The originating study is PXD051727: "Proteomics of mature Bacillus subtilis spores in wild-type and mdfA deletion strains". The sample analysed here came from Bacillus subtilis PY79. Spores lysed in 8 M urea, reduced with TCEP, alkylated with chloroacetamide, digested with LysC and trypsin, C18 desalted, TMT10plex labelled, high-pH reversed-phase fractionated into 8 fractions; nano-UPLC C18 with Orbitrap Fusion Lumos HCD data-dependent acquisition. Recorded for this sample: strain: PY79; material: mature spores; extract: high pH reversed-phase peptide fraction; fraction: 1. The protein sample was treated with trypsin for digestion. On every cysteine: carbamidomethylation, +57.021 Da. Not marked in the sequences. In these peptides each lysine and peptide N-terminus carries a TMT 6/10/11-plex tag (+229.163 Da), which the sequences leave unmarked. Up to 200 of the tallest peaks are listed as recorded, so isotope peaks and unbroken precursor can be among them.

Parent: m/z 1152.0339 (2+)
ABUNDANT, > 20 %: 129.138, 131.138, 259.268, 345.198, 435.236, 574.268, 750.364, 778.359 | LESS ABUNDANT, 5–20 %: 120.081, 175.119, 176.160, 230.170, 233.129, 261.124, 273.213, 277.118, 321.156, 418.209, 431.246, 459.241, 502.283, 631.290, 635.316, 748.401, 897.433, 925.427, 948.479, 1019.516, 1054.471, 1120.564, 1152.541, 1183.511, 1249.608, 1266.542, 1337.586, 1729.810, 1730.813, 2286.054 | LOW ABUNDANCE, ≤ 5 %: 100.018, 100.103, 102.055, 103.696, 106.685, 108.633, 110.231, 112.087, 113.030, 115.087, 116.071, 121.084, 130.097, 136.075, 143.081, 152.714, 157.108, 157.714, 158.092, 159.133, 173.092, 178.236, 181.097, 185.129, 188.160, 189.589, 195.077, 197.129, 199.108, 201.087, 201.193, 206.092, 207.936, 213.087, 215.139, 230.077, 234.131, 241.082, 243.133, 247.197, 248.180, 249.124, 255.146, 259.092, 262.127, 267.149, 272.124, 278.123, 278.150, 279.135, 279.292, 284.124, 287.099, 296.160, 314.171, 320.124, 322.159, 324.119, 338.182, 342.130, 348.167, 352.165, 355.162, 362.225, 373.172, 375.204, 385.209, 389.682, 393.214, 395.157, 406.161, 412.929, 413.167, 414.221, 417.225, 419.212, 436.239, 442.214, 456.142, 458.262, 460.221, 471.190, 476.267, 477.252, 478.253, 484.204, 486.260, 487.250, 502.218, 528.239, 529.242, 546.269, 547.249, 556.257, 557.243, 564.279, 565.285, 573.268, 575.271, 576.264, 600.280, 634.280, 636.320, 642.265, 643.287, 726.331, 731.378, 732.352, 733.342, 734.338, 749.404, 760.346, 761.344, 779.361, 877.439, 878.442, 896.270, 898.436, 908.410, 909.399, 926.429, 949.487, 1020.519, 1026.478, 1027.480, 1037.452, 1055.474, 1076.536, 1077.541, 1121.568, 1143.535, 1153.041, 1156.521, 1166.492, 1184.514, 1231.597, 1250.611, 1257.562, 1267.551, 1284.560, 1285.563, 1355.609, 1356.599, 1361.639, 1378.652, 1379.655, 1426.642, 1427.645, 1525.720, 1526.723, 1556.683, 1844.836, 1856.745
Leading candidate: DNDGFFEETAAEIAEPYR
Estimated probability: 0.99
Runners-up: none
PTMs: only the fixed ones
Explained intensity: 71%
Bonds covered: 17 of 17
Protein match: Uncharacterized protein YqfX (yqfX, P54481)
Stretches of unproven order: none
Interpreted peaks: 574.268 = b3; 131.138 = reporter; 435.236 = y3; 129.138 = reporter; 778.359 = b5; 750.364 = a5; 345.198 = b1; 418.209 = y3-NH3; 175.119 = y1; 1054.471 = b7; 925.427 = b6; 631.290 = b4; 230.170 = cleaved tag; 748.401 = y6; 1183.511 = b8; 233.129 = internal PY-CO; 321.156 = y2-NH3; 1120.564 = y10; 459.241 = b2; 1266.542 = b9-H2O; 1019.516 = y9; 1729.810 = y15; 1249.608 = y11; 1730.813 = y15 M+1; 120.081 = immonium F; 431.246 = a2; 897.433 = a6; 948.479 = y8; 635.316 = y5; 1337.586 = b10-H2O; 261.124 = internal PY; 277.118 = internal FE; 136.075 = immonium Y; 1284.560 = b9; 1525.720 = y13; 564.279 = y4; 158.092 = y1-NH3; 1026.478 = a7; 1055.474 = b7 M+1; 1378.652 = y12; 1250.611 = y11 M+1; 201.087 = internal AE; 436.239 = y3 M+1; 373.172 = internal ETAA; 1379.655 = y12 M+1; 926.429 = b6 M+1; 1285.563 = b9 M+1; 1526.723 = y13 M+1; 314.171 = internal AEI; 877.439 = y7; 259.092 = internal EE; 1426.642 = b11; 1020.519 = y9 M+1; 406.161 = internal FEE; 1121.568 = y10 M+1; 557.243 = b3-NH3; 779.361 = b5 M+1; 760.346 = b5-H2O; 272.124 = internal AAE; 385.209 = internal AAEI; 546.269 = a3; 749.404 = y6 M+1; 556.257 = b3-H2O; 419.212 = y3-NH3 M+1; 417.225 = y3-H2O; 287.099 = internal NDG; 112.087 = immonium R-NH3; 1166.492 = b8-NH3; 1231.597 = y11-H2O; 1844.836 = y16; 115.087 = internal AA-CO; 173.092 = internal TA; 338.182 = y2; 249.124 = internal FE-CO; 215.139 = internal EI-CO; 1037.452 = b7-NH3; 898.436 = a6 M+1; 1427.645 = b11 M+1; 1355.609 = b10; 102.055 = immonium E; 241.082 = internal EE-H2O; 296.160 = internal AEI-H2O; 878.442 = y7 M+1; 230.077 = internal ND; 320.124 = internal DGF; 731.378 = y6-NH3; 243.133 = internal EI; 157.108 = y1-H2O; 442.214 = b2-NH3; 636.320 = y5 M+1; 322.159 = y2-NH3 M+1; 185.129 = internal IA; 547.249 = y4-NH3; 761.344 = b5-H2O M+1; 143.081 = internal AA; 352.165 = internal GFF; 1184.514 = b8 M+1; 234.131 = internal PY-CO M+1; 1267.551 = b9-H2O M+1; 1027.480 = a7 M+1; 262.127 = internal PY M+1; 278.123 = internal FE M+1; 949.487 = y8 M+1; 575.271 = b3 M+1; 1143.535 = p-NH3²⁺; 121.084 = immonium F M+1; 565.285 = y4 M+1